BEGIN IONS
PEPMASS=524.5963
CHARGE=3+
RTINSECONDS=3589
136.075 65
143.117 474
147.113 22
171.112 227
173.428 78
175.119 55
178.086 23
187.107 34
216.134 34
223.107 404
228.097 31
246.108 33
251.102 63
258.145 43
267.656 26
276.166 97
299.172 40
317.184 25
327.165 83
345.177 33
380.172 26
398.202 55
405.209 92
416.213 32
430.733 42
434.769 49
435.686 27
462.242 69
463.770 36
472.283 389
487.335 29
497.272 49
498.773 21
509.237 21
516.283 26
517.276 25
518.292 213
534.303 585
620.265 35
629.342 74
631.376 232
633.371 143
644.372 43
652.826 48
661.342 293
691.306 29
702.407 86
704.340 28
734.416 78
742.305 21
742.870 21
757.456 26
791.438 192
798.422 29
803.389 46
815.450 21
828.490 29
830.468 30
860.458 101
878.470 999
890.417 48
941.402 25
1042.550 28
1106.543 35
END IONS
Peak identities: {"223.11": "a(2)", "661.34": "y(11)(2+)", "631.38": "y(5)", "518.29": "y(4)", "276.17": "y(2)", "405.21": "y(3)", "702.41": "y(6)", "327.17": "int SKE-H2O", "629.34": "y(11)-CH4SO(2+)", "136.08": "imm. Y", "251.10": "b(2)", "175.12": "y(1)", "652.83": "y(11)-NH3(2+)", "1106.54": "y(9)", "345.18": "int SKE", "830.47": "y(7)", "1042.55": "y(9)-CH4SO", "435.69": "b(7)(2+)", "941.40": "b(8)", "742.87": "y(12)(2+)", "742.31": "b(6)"}
Assignment: SYSKEM[Oxidation]QALIETR
Match confidence: 0.99
Alternatives: none
PTMs: oxidation on M6
Elemental formula: C66H110N18O24S
From protein: Amidohydrolase (CLOSTASPAR_05263, C0D7L6)
Location: 253-265
Probably mixed in: AVSGTVPVYR, charge 2, m/z 524.79; its peaks: b(2) 171.11, b(3) 258.15, b(5) 416.21, y(4) 534.30, y(5) 633.37, y(6) 734.42, y(7) 791.44, y(8) 878.47

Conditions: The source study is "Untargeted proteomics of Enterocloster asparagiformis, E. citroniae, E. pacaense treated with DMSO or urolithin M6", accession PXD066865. Sample details: material: cell lysate; treatment: vehicle (DMSO); time: 4 h. Enzyme used for proteolysis: trypsin. Data acquired on Orbitrap Fusion.